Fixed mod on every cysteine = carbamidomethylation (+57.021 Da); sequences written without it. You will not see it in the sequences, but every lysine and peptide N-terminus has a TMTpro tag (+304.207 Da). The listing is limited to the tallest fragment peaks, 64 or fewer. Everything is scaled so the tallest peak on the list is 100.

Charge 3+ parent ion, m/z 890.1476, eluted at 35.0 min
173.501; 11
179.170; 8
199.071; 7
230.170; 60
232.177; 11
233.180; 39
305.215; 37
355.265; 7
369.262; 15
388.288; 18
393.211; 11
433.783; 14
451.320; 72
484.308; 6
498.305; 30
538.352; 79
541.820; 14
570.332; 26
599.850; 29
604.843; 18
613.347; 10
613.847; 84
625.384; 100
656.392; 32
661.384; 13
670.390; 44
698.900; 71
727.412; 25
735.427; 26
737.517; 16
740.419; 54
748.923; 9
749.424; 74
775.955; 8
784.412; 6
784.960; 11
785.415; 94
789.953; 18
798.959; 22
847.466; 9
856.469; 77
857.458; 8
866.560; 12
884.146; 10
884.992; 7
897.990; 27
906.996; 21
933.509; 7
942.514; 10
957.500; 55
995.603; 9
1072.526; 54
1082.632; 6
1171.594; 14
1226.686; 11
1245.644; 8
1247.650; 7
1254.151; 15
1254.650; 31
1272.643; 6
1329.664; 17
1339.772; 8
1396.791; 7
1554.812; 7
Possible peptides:
1. KEESGSLGTVDTACSSK, probability 0.99
PTMs: only the fixed ones; Molecular formula: C93[13C]21H193N23[15N]6O40S; Precursor error: +0.1 ppm; Explained intensity: 71%; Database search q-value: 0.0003; Organism: Rattus norvegicus; Neutral mass: 2667.421 Da
Fragment assignments:
m/z 625.38: y3
m/z 785.42: y4
m/z 613.85: b6^2+
m/z 538.35: y2
m/z 749.42: b9^2+
m/z 451.32: y1
m/z 698.90: b8^2+
m/z 957.50: y6
m/z 1072.53: y7
m/z 740.42: b9-18^2+
m/z 670.39: b7^2+
m/z 305.22: whole tag
m/z 498.31: b3^2+
m/z 897.99: b12-18^2+
m/z 570.33: b5^2+
m/z 798.96: b10^2+
m/z 907.00: b12^2+
m/z 789.95: b10-18^2+
m/z 604.84: b6-18^2+
m/z 1329.66: y10
m/z 737.52: b1
m/z 369.26: b1^2+
m/z 541.82: b4^2+
m/z 1171.59: y8
m/z 433.78: b2^2+
m/z 661.38: b7-18^2+
m/z 866.56: b2
m/z 393.21: y4^2+
m/z 1226.69: b6
m/z 884.15: prec-18^3+
m/z 942.51: b13^2+
m/z 995.60: b3
m/z 847.47: b11-18^2+
m/z 1339.77: b7
m/z 1396.79: b8
m/z 933.51: b13-18^2+
m/z 1082.63: b4
m/z 1272.64: y9

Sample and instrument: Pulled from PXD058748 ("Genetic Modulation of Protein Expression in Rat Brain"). Taxon: Rattus norvegicus. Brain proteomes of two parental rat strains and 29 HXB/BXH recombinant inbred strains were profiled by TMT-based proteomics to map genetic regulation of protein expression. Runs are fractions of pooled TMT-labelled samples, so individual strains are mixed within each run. Sample details: material: whole brain. The proteins had been digested by trypsin. Precursors were fragmented using HCD; instrument: Orbitrap Fusion.